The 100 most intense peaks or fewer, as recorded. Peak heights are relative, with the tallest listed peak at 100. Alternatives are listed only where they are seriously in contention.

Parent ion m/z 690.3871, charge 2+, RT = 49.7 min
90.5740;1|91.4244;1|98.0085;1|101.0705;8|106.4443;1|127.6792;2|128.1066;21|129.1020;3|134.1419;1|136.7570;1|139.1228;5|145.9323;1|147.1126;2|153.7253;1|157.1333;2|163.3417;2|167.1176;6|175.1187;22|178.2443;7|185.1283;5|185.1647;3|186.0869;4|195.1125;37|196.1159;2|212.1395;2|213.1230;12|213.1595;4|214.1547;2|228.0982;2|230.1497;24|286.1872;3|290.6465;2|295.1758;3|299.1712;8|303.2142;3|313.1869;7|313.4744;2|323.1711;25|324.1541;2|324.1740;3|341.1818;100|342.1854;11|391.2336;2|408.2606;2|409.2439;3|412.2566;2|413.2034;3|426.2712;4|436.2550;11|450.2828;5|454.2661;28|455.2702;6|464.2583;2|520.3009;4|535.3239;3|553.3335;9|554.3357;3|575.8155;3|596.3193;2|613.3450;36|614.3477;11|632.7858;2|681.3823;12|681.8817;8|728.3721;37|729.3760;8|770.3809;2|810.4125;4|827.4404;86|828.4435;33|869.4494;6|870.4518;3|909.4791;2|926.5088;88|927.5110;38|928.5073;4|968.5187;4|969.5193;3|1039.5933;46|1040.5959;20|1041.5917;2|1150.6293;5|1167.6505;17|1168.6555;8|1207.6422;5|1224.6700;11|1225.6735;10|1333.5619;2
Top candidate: [+42.0106]-IGQLVVDYFKR
Reliability: 75%
Could also be: something unlisted, probability 25%
Identified fragments:
175.1187 → y1
303.2142 → y2
450.2828 → y3
613.3450 → y4
728.3721 → y5
827.4404 → y6
926.5088 → y7
1039.5933 → y8
520.3009 → y8 2+
1167.6505 → y9
1224.6700 → y10
213.1230 → b2
341.1818 → b3
454.2661 → b4
553.3335 → b5
286.1872 → y2-NH3
596.3193 → y4-NH3
810.4125 → y6-NH3
909.4791 → y7-NH3
1150.6293 → y9-NH3
575.8155 → y9-NH3 2+
1207.6422 → y10-NH3
195.1125 → b2-H2O
323.1711 → b3-H2O
324.1541 → b3-NH3
436.2550 → b4-H2O
535.3239 → b5-H2O
128.1066 → a1
185.1283 → a2
313.1869 → a3
426.2712 → a4
681.3823 → precursor-H2O 2+
185.1647 → int LV-CO
186.0869 → int GQ
213.1595 → int LV
299.1712 → int GQL
101.0705 → imm. Q
196.1159 → b2-H2O isotope
324.1740 → b3-H2O isotope
342.1854 → b3 isotope
455.2702 → b4 isotope
554.3357 → b5 isotope
614.3477 → y4 isotope
681.8817 → precursor-H2O 2+ isotope
729.3760 → y5 isotope
828.4435 → y6 isotope
927.5110 → y7 isotope
928.5073 → y7 2nd isotope
1040.5959 → y8 isotope
1041.5917 → y8 2nd isotope
1168.6555 → y9 isotope
1225.6735 → y10 isotope

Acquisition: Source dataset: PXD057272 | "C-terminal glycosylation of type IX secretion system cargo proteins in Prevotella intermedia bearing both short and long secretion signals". Organism of origin: Prevotella intermedia ATCC 25611 = DSM 20706. Sample details: strain: ATCC 25611; medium: brain-heart infusion and tryptic soy broth with hemin, vitamin K and cysteine; time: 24 h growth. Proteins were digested with trypsin. The mass spectrometer used for acquisition was Orbitrap Fusion Lumos.